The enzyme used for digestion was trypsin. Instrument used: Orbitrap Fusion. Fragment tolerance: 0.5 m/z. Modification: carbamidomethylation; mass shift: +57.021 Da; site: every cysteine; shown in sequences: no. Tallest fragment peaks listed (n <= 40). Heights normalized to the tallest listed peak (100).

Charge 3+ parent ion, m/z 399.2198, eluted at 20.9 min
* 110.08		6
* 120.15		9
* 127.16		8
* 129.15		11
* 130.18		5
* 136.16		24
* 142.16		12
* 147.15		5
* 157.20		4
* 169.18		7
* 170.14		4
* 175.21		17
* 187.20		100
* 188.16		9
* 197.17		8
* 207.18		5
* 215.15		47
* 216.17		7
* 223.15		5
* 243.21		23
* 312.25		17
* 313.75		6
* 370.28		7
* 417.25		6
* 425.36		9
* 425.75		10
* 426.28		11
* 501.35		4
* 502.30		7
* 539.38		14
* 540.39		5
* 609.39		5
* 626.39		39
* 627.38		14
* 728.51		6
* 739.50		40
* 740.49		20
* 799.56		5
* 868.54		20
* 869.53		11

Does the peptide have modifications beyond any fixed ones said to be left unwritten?
None to report.

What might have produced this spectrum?
DVIELSNLHR (99%)

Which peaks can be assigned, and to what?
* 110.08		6 H immonium
* 120.15		9 ?
* 127.16		8 ?
* 129.15		11 ?
* 130.18		5 ?
* 136.16		24 ?
* 142.16		12 ?
* 147.15		5 ?
* 157.20		4 ?
* 169.18		7 ?
* 170.14		4 ?
* 175.21		17 y1
* 187.20		100 a2
* 188.16		9 ?
* 197.17		8 b2-H2O
* 207.18		5 ?
* 215.15		47 b2
* 216.17		7 ?
* 223.15		5 ?
* 243.21		23 ?
* 312.25		17 y2
* 313.75		6 y5 2+
* 370.28		7 y6 2+
* 417.25		6 ?
* 425.36		9 y3
* 425.75		10 ?
* 426.28		11 ?
* 501.35		4 ?
* 502.30		7 b9-H2O 2+
* 539.38		14 y4
* 540.39		5 y4 iso1
* 609.39		5 y5-NH3
* 626.39		39 y5
* 627.38		14 y5 iso1
* 728.51		6 ?
* 739.50		40 y6
* 740.49		20 y6 iso1
* 799.56		5 ?
* 868.54		20 y7
* 869.53		11 y7 iso1